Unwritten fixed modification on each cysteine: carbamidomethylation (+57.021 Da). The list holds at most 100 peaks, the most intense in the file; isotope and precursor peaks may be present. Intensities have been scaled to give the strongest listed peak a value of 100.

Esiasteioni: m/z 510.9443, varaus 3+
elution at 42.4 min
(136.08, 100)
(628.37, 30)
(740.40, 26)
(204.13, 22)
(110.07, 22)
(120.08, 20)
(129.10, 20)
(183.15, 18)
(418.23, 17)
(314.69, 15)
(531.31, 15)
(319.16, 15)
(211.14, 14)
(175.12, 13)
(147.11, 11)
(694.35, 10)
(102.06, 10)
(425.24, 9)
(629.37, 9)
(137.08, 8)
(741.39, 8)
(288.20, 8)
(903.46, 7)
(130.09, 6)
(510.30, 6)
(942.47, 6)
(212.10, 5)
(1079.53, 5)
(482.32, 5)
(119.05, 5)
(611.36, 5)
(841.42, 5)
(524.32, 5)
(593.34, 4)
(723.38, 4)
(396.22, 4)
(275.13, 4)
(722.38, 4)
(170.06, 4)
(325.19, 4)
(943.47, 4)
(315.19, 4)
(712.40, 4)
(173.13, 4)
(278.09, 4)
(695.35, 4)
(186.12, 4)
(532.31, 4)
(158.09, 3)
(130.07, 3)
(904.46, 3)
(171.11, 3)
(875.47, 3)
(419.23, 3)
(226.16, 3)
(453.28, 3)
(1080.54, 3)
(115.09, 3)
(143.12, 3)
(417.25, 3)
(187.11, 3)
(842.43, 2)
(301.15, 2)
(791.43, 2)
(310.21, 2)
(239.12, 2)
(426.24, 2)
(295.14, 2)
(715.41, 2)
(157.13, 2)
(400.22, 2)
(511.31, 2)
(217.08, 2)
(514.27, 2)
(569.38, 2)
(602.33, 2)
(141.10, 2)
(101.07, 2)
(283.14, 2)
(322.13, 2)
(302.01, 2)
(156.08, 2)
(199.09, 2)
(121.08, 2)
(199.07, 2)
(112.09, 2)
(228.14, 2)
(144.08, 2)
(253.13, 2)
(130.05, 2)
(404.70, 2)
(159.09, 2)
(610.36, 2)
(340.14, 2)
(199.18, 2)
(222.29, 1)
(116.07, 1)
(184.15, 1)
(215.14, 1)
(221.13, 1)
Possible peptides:
#1 KPNLASEYPIVDGK (secure)
PTMs: none
Elemental formula: C69H111N17O22
Calculated monoisotopic mass: 1529.8090 Da
Error: +1.4 ppm
Share of listed intensity explained: 65%
Precursor neutral mass: 1529.811 Da
Residues the ladder does not order: K1-P2, N3-L4, P9-I10
Peaks accounted for: 102.06 [Imm-E]; 129.10 [y(1)-H2O]; 130.09 [y(1)-NH3]; 136.08 [Imm-Y]; 137.08 [Imm-Y iso1]; 147.11 [y(1)]; 183.15 [int PI-CO]; 184.15 [int PI-CO iso1]; 186.12 [y(2)-H2O]; 187.11 [y(2)-NH3]; 199.07 [int SE-H2O]; 204.13 [y(2)]; 211.14 [int PI]; 212.10 [int PN]; 217.08 [int SE]; 226.16 [b(2)]; 228.14 [int NL]; 301.15 [y(3)-H2O]; 310.21 [int PIV]; 314.69 [y(6)^2+]; 315.19 [y(6)^2+ iso1]; 319.16 [y(3)]; 325.19 [int PNL]; 396.22 [y(7)^2+]; 400.22 [y(4)-H2O]; 418.23 [y(4)]; 419.23 [y(4) iso1]; 425.24 [int PIVD]; 426.24 [int PIVD iso1]; 453.28 [b(4)]; 524.32 [b(5)]; 593.34 [b(6)-H2O]; 610.36 [y(6)-H2O]; 611.36 [b(6)]; 628.37 [y(6)]; 629.37 [y(6) iso1]; 712.40 [a(7)]; 722.38 [b(7)-H2O]; 740.40 [b(7)]; 741.39 [b(7) iso1]; 791.43 [y(7)]; 875.47 [a(8)]; 903.46 [b(8)]; 904.46 [b(8) iso1]

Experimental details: Origin (species): Homo sapiens. Fragmentation = HCD.